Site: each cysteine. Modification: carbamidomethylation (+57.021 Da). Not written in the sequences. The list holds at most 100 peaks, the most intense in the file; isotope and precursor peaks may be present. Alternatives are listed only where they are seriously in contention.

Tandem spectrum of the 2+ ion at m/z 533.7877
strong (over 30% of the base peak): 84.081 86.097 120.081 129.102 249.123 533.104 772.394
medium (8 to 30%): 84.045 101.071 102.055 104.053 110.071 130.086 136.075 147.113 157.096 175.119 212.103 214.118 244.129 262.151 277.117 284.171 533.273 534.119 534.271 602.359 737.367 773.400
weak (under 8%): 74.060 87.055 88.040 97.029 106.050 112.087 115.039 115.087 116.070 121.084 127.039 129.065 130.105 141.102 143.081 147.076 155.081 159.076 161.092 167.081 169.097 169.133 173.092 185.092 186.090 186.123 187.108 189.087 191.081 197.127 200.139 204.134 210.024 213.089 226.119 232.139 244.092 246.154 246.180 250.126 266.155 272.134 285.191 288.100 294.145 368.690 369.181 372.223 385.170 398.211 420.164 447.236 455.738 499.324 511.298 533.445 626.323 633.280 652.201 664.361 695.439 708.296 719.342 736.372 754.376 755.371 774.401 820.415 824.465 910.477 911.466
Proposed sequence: GVGVQDLNHK
Estimated probability: 0.99
Molecular formula: C45H75N15O15 | Monoisotopic mass: 1065.5567 Da | Intensity explained: 38% | Backbone bonds with an ion: 8 of 9 | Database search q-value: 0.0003 | Precursor neutral mass: 1065.561 Da | Residues the ladder does not order: G1-V2
Annotation: imm. Q-NH3 = 84.045; imm. K-NH3 = 84.081; imm. L/I = 86.097; imm. N = 87.055; imm. D = 88.040; imm. Q = 101.071; imm. H = 110.071; a2 = 129.102; y1-NH3 = 130.086; a2 iso1 = 130.105; y1 = 147.113; b2 = 157.096; a3 = 186.123; b3 = 214.118; y2 = 284.171; y6-H2O++ = 368.690; y6-NH3++ = 369.181; y3 = 398.211; y8++ = 455.738; y4 = 511.298; y5 = 626.323; y6-H2O = 736.372; y6 = 754.376; y8 = 910.477

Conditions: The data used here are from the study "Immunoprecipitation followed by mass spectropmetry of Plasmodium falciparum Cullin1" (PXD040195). The sample comes from Plasmodium falciparum 3D7. Experimental condition: material: parasite lysate (asexual erythrocytic stages); genotype: GFP-expressing control; treatment: GFP-Trap immunoprecipitation; time: asynchronous culture; medium: RPMI 1640-albumax with human erythrocytes; extract: GFP-Trap eluate, in-gel tryptic digest. The digestion used trypsin. Measured on Q Exactive HF (HCD).